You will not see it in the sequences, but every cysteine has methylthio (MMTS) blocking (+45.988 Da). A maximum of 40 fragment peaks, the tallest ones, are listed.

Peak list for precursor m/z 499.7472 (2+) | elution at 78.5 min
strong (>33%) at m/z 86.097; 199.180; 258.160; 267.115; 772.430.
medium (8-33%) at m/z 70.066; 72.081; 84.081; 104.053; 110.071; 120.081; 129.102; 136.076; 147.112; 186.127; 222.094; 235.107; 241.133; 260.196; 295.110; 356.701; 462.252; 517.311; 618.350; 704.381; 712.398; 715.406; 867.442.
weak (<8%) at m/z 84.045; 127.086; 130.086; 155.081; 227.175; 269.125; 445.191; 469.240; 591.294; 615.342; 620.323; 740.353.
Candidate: MYLESDLK
P(correct): 99%
Next best: nothing close
PTMs: none; Calculated monoisotopic mass: 997.4790 Da; Precursor error: +0.8 ppm; Cleavages seen: 6 of 7; Organism: Saccharomyces cerevisiae; Neutral mass: 997.480 Da
Interpreted peaks: 84.045 -> imm(E-H2O); 84.081 -> imm(K-NH3); 86.097 -> imm(L/I); 104.053 -> imm(M); 129.102 -> y1-H2O; 130.086 -> y1-NH3; 136.076 -> imm(Y); 147.112 -> y1; 260.196 -> y2; 267.115 -> a2; 295.110 -> b2; 445.191 -> internal LESD; 462.252 -> y4; 591.294 -> y5; 704.381 -> y6; 867.442 -> y7

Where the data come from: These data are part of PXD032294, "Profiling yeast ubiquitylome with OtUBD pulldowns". The sample comes from Saccharomyces cerevisiae. Conditions of this sample: material: whole cell lysate, affinity pulldown eluate; medium: YPD; time: mid-exponential phase. Proteins were proteolysed with trypsin. Instrument of acquisition: Q Exactive.